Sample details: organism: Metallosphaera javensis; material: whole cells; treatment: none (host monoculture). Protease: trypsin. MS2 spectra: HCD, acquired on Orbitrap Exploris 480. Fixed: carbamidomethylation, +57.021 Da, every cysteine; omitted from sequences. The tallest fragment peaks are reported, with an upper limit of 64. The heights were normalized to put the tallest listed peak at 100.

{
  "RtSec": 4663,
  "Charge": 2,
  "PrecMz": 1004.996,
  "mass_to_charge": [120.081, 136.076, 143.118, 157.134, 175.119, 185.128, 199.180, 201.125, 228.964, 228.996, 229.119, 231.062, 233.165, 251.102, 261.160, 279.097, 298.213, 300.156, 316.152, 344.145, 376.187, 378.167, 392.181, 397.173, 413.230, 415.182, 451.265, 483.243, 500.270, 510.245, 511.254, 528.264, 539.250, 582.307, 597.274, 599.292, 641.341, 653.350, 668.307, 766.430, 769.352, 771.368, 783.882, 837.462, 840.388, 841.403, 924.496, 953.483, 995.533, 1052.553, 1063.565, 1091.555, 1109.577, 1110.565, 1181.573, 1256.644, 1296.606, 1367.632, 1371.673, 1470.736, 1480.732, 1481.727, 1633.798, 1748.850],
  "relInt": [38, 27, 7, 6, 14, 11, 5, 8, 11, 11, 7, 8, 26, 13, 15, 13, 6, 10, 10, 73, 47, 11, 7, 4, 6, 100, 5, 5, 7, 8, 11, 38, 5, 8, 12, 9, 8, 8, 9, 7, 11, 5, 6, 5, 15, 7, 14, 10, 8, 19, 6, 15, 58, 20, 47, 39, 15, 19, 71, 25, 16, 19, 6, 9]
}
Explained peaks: 1371.673 -> y13 | 1109.577 -> y11 | 376.187 -> b3 | 1256.644 -> y12 | 120.081 -> imm F | 136.076 -> imm Y | 233.165 -> a2 | 1470.736 -> y14 | 1052.553 -> y10 | 1091.555 -> y11-H2O | 261.160 -> b2 | 924.496 -> y8 | 175.119 -> y1 | 251.102 -> int DY-CO | 279.097 -> int DY | 185.128 -> int AL | 378.167 -> int DYV | 511.254 -> a4 | 582.307 -> y4 | 653.350 -> y5 | 995.533 -> y9 | 201.125 -> int LD-CO | 229.119 -> int LD | 392.181 -> int LDY | 766.430 -> y6 | 1633.798 -> y15 | 157.134 -> int AL-CO | 837.462 -> y7 | 539.250 -> b4 | 451.265 -> y3
Putative peptide: FLDYVDFGGASALAMLYR
Confidence: 99%
Modifications: none | Molecular formula: C94H137N21O26S | Theoretical neutral mass: 2007.9764 Da | Order taken from the database: F1-L2, L16-Y17